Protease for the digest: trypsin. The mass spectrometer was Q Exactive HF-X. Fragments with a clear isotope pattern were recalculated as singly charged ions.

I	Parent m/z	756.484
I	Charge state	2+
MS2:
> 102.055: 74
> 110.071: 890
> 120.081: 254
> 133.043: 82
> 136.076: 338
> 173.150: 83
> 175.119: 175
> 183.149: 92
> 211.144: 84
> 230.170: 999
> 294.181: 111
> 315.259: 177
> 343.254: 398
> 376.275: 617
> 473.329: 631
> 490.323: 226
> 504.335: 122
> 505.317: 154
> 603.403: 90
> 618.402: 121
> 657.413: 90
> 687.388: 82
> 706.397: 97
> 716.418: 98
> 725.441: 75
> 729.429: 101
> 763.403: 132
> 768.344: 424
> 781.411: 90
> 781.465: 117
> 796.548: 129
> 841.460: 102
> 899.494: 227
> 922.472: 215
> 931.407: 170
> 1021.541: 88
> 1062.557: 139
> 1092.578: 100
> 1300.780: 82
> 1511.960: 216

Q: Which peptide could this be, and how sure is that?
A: [TMT6plex]-LFPEPLLPK[TMT6plex] [99%]

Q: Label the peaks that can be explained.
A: 230.17 -> cleaved tag | 473.33 -> y2 | 376.28 -> y1 | 343.25 -> b1 | 120.08 -> imm. F | 490.32 -> b2 | 1511.96 -> p | 315.26 -> a1 | 796.55 -> y5 | 716.42 -> b4 | 102.06 -> imm. E

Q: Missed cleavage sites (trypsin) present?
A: Zero missed sites.